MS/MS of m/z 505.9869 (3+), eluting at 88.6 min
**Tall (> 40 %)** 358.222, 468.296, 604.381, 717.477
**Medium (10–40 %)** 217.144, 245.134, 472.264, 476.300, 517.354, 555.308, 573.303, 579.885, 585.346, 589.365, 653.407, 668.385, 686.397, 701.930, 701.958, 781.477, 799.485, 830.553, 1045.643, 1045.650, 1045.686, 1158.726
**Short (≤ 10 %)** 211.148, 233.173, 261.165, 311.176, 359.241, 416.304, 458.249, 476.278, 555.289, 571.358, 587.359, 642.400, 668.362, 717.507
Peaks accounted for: b2 211.148; int(PF) 245.134; int(FI) 261.165; b3 358.222; y6^2 359.241; y3 416.304; int(PFIN) 472.264; y4 517.354; y10-NH3^2 571.358; b5 585.346; y5-NH3 587.359; y5 604.381; y11^2 653.407; b6-H2O 668.385; b6 686.397; y12^2 701.930; y6 717.477; b7-H2O 781.477; b7 799.485; y7 830.553; y9 1045.643; y10 1158.726
Potential peptides:
  LPFINTILSTLRK: 0.99
PTMs: none
Precursor error: +13.5 ppm
Intensity explained: 70%
Bonds covered: 10 of 12
Source protein: Uroporphyrinogen decarboxylase (CHLRE_02g073700v5, A8I9S9)
Organism: Chlamydomonas reinhardtii
Measured neutral mass: 1514.939 Da
Order taken from the database: L11-K13

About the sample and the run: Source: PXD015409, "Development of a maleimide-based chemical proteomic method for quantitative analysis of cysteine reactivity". The material is from Chlamydomonas reinhardtii. Conditions of this sample: strain: CC-2895 6145c mt-; genotype: wild type; material: cells; medium: Tris-acetate-phosphate (TAP); time: mid-log phase; treatment: N-propargylmaleimide labelling. Protease: trypsin. Acquisition was done on TripleTOF 5600.